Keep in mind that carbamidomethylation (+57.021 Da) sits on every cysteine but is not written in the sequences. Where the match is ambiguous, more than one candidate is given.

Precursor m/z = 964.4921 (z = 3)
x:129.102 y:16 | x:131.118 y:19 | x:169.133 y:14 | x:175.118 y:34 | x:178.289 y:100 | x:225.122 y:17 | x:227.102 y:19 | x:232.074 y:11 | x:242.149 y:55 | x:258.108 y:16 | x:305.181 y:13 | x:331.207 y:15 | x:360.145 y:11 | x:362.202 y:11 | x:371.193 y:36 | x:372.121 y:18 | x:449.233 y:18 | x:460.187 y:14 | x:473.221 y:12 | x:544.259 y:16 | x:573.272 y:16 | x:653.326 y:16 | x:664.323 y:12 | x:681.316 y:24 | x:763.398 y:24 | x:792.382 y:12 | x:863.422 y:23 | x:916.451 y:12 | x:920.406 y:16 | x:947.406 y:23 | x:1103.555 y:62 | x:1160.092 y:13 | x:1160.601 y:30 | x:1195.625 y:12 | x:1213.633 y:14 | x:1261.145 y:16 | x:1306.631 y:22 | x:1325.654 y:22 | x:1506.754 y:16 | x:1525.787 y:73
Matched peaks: 305.181 = y3, 362.202 = y4, 449.233 = y5, 225.122 = y5^2, 664.323 = y7, 792.382 = y8, 863.422 = y9, 1525.787 = y15, 763.398 = y15^2, 1103.555 = y21^2, 1160.092 = y22^2, 1195.625 = y23^2, 1261.145 = y24^2, 1325.654 = y25^2, 242.149 = b2, 371.193 = b3, 573.272 = b5, 129.102 = y1-H2O, 258.108 = int QE, 460.187 = int QEMA, 473.221 = int LPMM, 544.259 = int PMMLA, 681.316 = int PMMLAH, 1160.601 = y22^2 M+1
ID: IQEMALPMMLAHPPQNLIAQSQSGTGK 90%
Molecular formula: C124H207N35O38S3; Error: +1.4 ppm; Bonds covered: 12 of 26; Protein: ATP-dependent RNA helicase DDX25 (Ddx25, Q9QY15); Residues: 124-150; Taxon: Mus musculus; Neutral mass: 2890.454 Da

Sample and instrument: Organism(s): Mus musculus. Sample conditions: material: chromatoid body from testis; genotype: Smg6 germ-cell conditional knockout (Ngn3-Cre); extract: DDX4 immunoprecipitation (chromatoid body isolation). Peptides were generated by digestion with trypsin. Data were collected with HCD fragmentation on LTQ Orbitrap Elite.